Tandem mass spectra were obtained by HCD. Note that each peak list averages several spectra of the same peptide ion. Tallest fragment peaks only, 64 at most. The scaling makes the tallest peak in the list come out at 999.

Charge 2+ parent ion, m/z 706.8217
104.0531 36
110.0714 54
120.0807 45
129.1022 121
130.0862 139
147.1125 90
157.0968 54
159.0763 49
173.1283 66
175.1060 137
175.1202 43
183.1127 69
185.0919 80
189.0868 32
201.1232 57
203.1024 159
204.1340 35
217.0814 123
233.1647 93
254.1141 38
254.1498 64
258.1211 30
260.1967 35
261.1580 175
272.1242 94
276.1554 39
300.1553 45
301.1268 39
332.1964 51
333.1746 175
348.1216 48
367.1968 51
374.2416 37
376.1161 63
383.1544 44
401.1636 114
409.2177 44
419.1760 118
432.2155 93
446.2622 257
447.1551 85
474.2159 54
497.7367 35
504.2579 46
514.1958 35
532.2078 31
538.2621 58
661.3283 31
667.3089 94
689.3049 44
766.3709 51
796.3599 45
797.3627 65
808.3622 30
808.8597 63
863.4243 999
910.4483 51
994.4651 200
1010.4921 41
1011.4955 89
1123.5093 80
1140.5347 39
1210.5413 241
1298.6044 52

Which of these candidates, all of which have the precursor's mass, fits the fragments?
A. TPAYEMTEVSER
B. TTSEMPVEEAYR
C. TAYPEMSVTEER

The answer is B.

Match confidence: 99%
Fragment ions: {"y7": 863.4243, "y10": 1210.5413, "y8": 994.4651, "b2": 203.1024, "a2": 175.1060, "int SE": 217.0814, "b4": 419.1760, "b4-18": 401.1636, "b3-18": 272.1242, "y5": 667.3089, "y7^2+": 432.2155, "b2-18": 185.0919, "y9": 1123.5093, "y4": 538.2621, "y6": 766.3709, "int SEM": 348.1216, "int PVEEAY": 689.3049, "y3": 409.2177, "y1": 175.1202, "imm. M": 104.0531, "y8^2+": 497.7367, "int TS": 189.0868, "b5-18": 532.2078}